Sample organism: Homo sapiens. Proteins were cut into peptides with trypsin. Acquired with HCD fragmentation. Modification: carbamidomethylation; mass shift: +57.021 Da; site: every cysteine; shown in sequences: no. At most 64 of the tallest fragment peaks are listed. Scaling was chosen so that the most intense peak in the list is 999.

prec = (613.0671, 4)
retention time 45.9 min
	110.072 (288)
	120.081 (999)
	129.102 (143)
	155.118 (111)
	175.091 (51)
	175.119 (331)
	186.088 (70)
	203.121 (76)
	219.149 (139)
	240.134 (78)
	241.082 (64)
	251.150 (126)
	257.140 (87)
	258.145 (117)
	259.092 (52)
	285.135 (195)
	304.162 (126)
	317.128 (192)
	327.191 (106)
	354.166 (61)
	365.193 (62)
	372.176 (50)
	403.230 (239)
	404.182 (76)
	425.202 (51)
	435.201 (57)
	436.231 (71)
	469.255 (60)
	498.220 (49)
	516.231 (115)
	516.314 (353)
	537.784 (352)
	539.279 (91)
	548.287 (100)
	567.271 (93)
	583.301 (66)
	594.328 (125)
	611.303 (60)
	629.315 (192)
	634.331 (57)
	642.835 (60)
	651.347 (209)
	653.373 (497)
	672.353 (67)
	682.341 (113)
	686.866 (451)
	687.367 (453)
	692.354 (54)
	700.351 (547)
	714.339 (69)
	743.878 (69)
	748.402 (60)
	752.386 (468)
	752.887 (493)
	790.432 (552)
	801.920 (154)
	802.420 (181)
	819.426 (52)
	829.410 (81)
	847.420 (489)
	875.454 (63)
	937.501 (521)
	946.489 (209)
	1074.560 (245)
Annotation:
175.119 y1+
304.162 y2+
403.230 y3+
516.314 y4+
653.373 y5+
327.191 y5++
790.432 y6+
937.501 y7+
469.255 y7++
1074.560 y8+
537.784 y8++
594.328 y9++
651.347 y10++
686.866 y11++
752.386 y12++
801.920 y13++
875.454 y14++
258.145 b2+
516.231 b4+
629.315 b5+
700.351 b6+
847.420 b7+
946.489 b8+
642.835 y10-NH3++
743.878 y12-NH3++
240.134 b2-H2O+
498.220 b4-H2O+
611.303 b5-H2O+
682.341 b6-H2O+
829.410 b7-H2O+
672.353 a6+
819.426 a7+
186.088 internal-AN
241.082 internal-EE-H2O
251.150 internal-LH
257.140 internal-HF-CO
259.092 internal-EE
285.135 internal-HF
317.128 internal-MAN
354.166 internal-EEL-H2O
365.193 internal-NLH
372.176 internal-EEL
436.231 internal-ANLH
110.072 imm(H)
120.081 imm(F)
687.367 y11++ 13C
752.887 y12++ 13C
802.420 y13++ 13C
Call: KEEELAFVMANLHFHHLVER (0.99)
Modified residues: none
Error: +0.8 ppm
Matched intensity: 89%
Bond coverage: 17 of 19
Source protein: F-box only protein 15 (FBXO15, Q8NCQ5)
Location: 305-324
Taxon: Homo sapiens
Neutral mass: 2448.239 Da
Order not fixed by the main ion series: K1-E2